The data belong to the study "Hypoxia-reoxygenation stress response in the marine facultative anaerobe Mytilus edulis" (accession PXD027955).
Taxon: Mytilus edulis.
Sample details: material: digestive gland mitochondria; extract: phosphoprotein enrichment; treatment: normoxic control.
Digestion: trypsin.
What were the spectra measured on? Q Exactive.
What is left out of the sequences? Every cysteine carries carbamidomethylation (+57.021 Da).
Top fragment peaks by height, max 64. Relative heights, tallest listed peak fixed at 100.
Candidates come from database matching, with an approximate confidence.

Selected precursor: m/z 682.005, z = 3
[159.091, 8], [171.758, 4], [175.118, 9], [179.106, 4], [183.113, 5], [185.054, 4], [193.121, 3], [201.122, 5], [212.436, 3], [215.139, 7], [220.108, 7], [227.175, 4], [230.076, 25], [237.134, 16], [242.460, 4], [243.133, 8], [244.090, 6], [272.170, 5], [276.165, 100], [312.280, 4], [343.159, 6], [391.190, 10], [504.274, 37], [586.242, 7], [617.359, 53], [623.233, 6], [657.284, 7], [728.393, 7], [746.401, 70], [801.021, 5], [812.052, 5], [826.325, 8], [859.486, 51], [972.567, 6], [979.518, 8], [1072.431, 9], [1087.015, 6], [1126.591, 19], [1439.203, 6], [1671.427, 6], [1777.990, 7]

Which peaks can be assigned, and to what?
W immonium 159.091 | y1 175.118 | int(LE-CO) 215.139 | int(LL) 227.175 | b2 230.076 | int(LE) 243.133 | int(NE) 244.090 | y2 276.165 | b3 343.159 | y3 391.190 | y4 504.274 | b5 586.242 | y5 617.359 | b6 657.284 | y6-H2O 728.393 | y6 746.401 | b7-NH3 826.325 | y7 859.486 | y8 972.567 | b9 1072.431

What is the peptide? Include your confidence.
DNLNEAWNDLLELIDTR 99%

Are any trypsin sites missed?
Zero.

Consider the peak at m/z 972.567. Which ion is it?
The signal at m/z 972.567 corresponds to y8, namely the last 8 residues (LLELIDTR), charge 1+.

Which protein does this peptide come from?
Spectrin beta chain (MEDL_33066, A0A8S3SNE2), residues 1699 to 1715.